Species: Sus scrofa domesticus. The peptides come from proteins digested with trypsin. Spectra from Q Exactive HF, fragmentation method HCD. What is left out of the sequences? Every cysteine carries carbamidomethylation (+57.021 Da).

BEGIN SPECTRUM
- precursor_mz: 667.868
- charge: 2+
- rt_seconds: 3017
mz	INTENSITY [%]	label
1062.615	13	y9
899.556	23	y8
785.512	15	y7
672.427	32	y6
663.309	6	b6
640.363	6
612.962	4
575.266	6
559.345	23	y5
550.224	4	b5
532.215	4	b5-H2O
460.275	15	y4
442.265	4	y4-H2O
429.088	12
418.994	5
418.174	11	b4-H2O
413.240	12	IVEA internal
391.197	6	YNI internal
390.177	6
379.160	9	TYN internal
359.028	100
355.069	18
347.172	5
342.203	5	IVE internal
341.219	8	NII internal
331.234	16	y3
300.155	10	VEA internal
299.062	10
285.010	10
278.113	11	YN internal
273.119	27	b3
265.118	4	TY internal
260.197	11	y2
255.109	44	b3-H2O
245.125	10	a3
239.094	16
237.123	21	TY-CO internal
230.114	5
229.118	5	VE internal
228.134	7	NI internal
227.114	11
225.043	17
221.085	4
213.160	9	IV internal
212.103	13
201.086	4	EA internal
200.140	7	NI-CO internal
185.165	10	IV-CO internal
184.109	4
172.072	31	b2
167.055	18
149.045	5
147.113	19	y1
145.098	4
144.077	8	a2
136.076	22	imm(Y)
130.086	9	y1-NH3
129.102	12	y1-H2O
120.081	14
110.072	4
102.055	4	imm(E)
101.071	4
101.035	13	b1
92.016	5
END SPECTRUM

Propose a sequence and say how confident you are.
[+43.0058]-GATYNIIVEALK
Estimated confidence: 0.85

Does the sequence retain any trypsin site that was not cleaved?
No missed cleavages.

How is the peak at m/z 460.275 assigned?
It is y4 at m/z 460.275: the last 4 residues (EALK), charge 1+.

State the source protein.
Fibronectin (FN1, A0A8D1VDG8), residues 2257 to 2268; the same sequence is also encoded elsewhere (other genes: 11).

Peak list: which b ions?
b1, b2, b3, b5 and b6.